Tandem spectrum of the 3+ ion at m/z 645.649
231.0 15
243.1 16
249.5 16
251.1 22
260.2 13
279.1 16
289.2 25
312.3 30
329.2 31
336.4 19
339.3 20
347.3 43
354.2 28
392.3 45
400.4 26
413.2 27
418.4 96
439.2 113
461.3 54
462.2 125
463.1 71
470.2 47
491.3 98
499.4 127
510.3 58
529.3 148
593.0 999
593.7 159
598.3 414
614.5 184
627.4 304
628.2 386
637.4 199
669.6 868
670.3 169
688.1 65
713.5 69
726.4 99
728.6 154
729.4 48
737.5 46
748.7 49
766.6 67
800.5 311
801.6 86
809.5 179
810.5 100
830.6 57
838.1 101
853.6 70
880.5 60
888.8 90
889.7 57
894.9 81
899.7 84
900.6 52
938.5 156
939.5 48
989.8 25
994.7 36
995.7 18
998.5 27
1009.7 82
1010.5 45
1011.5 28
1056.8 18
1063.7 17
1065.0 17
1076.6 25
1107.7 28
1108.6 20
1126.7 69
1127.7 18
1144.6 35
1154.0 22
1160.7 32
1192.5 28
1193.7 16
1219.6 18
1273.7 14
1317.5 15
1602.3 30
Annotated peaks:
  243.1 b2
  329.2 a3
  339.3 b3-H2O
  462.2 y3
  499.4 b9++
  598.3 b5
  628.2 b11-H2O++
  637.4 b11++
  669.6 y11++
  688.1 b12++
  728.6 b13-H2O++
  737.5 b13++
  809.5 y6
  810.5 y6 13C
  830.6 b14++
  838.1 y14-H2O++
  894.9 b15++
  938.5 y7
  939.5 y7 13C
  1009.7 y8
  1010.5 y8 13C
  1126.7 b10
  1127.7 b10 13C
  1273.7 b11
Call: LENQLPC(cam)AAEFTVWEK
Probability correct: 90%
Molecular formula: C87H131N21O27S
Calculated monoisotopic mass: 1933.9244 Da
Explained intensity: 43%
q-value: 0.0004
Observed mass: 1933.925 Da
Residues whose order the peaks leave open: L1-E2, N3-L5, P6-A8

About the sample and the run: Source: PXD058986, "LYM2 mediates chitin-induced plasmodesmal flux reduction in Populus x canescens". Organism: Populus tremula x Populus alba. The sample: strain: INRA 717-1B4; material: leaf; extract: chitin bead affinity pull-down, SDS-PAGE gel slice in-gel tryptic digest. Proteins were subjected to digestion with trypsin. Data acquired on LTQ Orbitrap Velos. MS2 resolution: low (0.5 m/z tolerance).